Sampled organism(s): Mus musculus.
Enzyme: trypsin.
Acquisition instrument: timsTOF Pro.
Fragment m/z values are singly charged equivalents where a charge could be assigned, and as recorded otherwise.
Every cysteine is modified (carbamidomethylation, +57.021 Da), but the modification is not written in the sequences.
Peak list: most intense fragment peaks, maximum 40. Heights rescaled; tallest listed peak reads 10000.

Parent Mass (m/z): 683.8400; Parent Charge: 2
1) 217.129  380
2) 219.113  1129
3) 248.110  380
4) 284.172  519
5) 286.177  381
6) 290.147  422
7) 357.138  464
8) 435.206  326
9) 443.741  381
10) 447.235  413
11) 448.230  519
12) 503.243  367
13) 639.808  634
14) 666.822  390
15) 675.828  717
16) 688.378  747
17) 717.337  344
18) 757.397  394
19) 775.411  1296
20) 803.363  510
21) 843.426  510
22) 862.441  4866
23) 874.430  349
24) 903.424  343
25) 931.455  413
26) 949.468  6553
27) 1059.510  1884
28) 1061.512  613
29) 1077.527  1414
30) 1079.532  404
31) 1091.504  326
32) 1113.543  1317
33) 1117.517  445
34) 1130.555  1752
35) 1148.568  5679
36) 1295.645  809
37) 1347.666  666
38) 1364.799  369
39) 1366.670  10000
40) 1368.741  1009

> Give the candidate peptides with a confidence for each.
{"AFAQSSSLQYHK": "firm, 99%"}

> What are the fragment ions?
m/z 219.11: b2
m/z 284.17: y2
m/z 290.15: b3
m/z 447.24: y3
m/z 639.81: y11-NH3^2+
m/z 688.38: y5
m/z 757.40: y6-H2O
m/z 775.41: y6
m/z 862.44: y7
m/z 903.42: b9-NH3
m/z 931.46: y8-H2O
m/z 949.47: y8
m/z 1077.53: y9
m/z 1130.56: y10-H2O
m/z 1148.57: y10
m/z 1295.65: y11
m/z 1366.67: p

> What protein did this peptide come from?
Predicted gene 6871 (Gm6871, L7N248), residues 470 to 481.

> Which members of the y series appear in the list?
y2, y3, y5, y6, y7, y8, y9, y10 and y11.

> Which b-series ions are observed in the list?
b2 and b3.